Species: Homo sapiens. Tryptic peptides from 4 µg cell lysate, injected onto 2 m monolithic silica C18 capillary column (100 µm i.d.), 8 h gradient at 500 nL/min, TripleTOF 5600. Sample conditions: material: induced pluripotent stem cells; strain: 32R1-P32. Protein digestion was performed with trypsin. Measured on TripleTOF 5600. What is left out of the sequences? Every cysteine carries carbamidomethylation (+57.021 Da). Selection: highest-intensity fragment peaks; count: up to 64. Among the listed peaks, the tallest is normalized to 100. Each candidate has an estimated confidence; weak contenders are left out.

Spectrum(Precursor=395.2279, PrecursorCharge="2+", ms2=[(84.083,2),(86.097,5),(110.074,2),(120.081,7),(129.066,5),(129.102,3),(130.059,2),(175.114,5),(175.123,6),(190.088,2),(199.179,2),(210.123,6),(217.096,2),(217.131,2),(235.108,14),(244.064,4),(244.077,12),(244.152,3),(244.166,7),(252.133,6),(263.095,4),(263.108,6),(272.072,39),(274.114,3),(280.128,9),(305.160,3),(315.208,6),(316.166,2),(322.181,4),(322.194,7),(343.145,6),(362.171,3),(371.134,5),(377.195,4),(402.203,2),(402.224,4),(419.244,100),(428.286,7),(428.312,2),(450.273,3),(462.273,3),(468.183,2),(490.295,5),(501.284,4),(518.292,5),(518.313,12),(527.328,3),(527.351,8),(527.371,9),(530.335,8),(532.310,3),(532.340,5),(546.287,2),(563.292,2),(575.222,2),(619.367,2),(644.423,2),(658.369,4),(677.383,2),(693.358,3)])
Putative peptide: DFVLAPK (95%)
Modified residues: none
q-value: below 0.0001
Protein match: Zinc finger and BTB domain-containing protein 3 (ZBTB3, Q9H5J0)
Taxon: Homo sapiens
Measured neutral mass: 788.441 Da
Annotation: Imm-L/I at 86.097; Imm-F at 120.081; y1-18 at 129.102; a2 at 235.108; y2 at 244.166; b2 at 263.108; y3 at 315.208; b3 at 362.171; y4 at 428.286; y5 at 527.351; b5 at 546.287